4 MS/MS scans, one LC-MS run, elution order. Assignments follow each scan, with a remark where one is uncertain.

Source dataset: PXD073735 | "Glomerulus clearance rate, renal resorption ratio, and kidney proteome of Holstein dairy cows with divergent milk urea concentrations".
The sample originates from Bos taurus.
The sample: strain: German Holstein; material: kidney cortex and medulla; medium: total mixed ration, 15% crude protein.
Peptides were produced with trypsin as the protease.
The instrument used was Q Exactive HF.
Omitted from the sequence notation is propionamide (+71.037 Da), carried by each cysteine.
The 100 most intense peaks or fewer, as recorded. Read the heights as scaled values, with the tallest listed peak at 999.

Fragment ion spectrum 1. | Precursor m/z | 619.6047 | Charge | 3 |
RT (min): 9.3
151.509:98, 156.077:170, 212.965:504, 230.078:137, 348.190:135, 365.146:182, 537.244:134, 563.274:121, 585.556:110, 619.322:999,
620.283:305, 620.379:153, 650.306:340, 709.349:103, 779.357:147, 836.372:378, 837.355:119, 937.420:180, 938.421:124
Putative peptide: NDPHSGPGSATGESSQNSK
Posterior probability: 90%
Competing matches: -
Error: -0.5 ppm
From protein: Cordon-bleu WH2 repeat protein like 1 (COBLL1, A0A3Q1NNE9)
Residues: 535-553
Protein's organism: Bos taurus
Marked peaks:
348.190: y3
563.274: y5
650.306: y6
779.357: y7
836.372: y8
937.420: y9
230.078: b2
938.421: y9 M+1

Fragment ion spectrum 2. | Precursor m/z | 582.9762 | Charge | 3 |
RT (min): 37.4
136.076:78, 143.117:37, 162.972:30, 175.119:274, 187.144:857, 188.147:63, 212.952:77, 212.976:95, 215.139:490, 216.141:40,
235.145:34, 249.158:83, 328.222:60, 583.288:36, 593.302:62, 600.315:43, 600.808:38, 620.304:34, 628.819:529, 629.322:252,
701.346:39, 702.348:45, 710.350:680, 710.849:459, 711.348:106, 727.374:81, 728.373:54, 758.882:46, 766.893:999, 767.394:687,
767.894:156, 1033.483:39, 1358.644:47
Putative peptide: TIIYGTTNRPSGVPDR
Posterior probability: 90%
Competing matches: -
Error: +0.4 ppm
From protein: Ig lamda chain variable region (A0A6B9SED3)
Residues: 49-64
Protein's organism: Bos taurus
Marked peaks:
175.119: y1
727.374: y7
600.315: y11++
628.819: y12++
710.350: y13++
766.893: y14++
215.139: b2
328.222: b3
620.304: y12-NH3++
701.346: y13-H2O++
187.144: a2
136.076: Imm-Y
188.147: a2 M+1
216.141: b2 M+1
629.322: y12++ M+1
710.849: y13++ M+1
711.348: y13++ M+2
728.373: y7 M+1
767.394: y14++ M+1
767.894: y14++ M+2

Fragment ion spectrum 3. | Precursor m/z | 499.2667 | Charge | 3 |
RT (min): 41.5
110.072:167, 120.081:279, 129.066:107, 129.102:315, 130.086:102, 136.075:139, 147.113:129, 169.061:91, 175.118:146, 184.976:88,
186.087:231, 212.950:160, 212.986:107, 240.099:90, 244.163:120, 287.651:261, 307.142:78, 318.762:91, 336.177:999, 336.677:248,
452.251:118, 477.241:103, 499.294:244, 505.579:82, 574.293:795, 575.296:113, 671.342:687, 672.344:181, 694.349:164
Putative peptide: GQGLTGPTLPPGSSAR
Posterior probability: 90%
Competing matches: -
Error: -0.5 ppm
From protein: Peroxisomal bifunctional enzyme (EHHADH, A0AAA9SND8)
Residues: 536-551
Protein's organism: Bos taurus
Marked peaks:
175.118: y1
477.241: y5
574.293: y6
287.651: y6++
671.342: y7
336.177: y7++
186.087: b2
169.061: b2-NH3
694.349: b8-H2O
336.677: y7++ M+1
575.296: y6 M+1
672.344: y7 M+1

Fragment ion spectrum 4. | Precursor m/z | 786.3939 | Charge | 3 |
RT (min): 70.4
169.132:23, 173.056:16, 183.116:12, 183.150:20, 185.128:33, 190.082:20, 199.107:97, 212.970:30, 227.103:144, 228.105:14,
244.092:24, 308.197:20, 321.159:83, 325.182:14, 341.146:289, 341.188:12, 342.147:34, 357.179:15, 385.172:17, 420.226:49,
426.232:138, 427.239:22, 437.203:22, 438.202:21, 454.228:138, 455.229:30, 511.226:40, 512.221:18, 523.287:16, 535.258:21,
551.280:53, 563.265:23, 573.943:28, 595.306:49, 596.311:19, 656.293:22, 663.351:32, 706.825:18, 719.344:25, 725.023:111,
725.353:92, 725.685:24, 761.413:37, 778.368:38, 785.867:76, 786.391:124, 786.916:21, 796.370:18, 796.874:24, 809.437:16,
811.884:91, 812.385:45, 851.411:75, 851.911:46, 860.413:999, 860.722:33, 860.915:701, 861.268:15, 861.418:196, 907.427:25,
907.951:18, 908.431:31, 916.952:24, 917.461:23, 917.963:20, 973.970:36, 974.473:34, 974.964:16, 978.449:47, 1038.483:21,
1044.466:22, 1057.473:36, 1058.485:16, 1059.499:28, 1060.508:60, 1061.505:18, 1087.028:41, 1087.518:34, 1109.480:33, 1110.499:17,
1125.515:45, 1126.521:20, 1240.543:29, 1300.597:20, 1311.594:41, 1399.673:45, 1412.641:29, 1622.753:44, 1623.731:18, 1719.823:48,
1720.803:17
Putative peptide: AIELNPANAVYFCNRAAAYSK
Posterior probability: 40%
Competing matches: -
Marked peaks:
199.107: y3++
1719.823: y15
860.413: y15++
1087.028: y19++
725.023: y19+++
185.128: b2
851.411: y15-H2O++
523.287: b5-H2O
786.391: prec+++
357.179: int(ELN)
454.228: int(ELNP)
455.229: int(ELNP) M+1
725.353: y19+++ M+1
725.685: y19+++ M+2
851.911: y15-H2O++ M+1
860.915: y15++ M+1
861.418: y15++ M+2